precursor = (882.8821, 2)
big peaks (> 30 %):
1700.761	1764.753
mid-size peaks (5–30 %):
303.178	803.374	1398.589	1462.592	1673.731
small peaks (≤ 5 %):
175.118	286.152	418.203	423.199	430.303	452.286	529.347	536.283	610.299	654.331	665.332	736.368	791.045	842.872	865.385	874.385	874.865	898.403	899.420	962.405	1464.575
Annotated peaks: 175.118 -> y1 | 286.152 -> y2-NH3 | 303.178 -> y2 | 418.203 -> b4 | 803.374 -> y7 | 874.385 -> precursor-NH3++ | 898.403 -> b9-CH4SO | 899.420 -> b9-CH4SO isotope | 962.405 -> b9 | 1398.589 -> b14-CH4SO | 1462.592 -> b14 | 1764.753 -> precursor
First choice: M(ox)RGGESVNDQGAEDQR (confidence 0.90)
PTMs: oxidation on M1; Chemical formula: C66H109N25O30S; Calculated monoisotopic mass: 1763.7493 Da; Error: +0.2 ppm; Intensity explained: 54%; Precursor neutral mass: 1763.750 Da; Order not fixed by the main ion series: M1-G4, E5-D9, Q10-D14

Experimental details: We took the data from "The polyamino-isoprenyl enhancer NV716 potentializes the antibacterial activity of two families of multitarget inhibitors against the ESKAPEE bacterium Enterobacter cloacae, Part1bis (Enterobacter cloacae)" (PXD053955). Material from Enterobacter cloacae was analysed. Conditions of this sample: strain: ATCC 23355; material: cell lysate; extract: streptavidin enrichment of click-labelled proteins. The proteins underwent trypsin digestion. Acquired on Q Exactive Plus. Note that fragments of known charge are reported as if singly charged.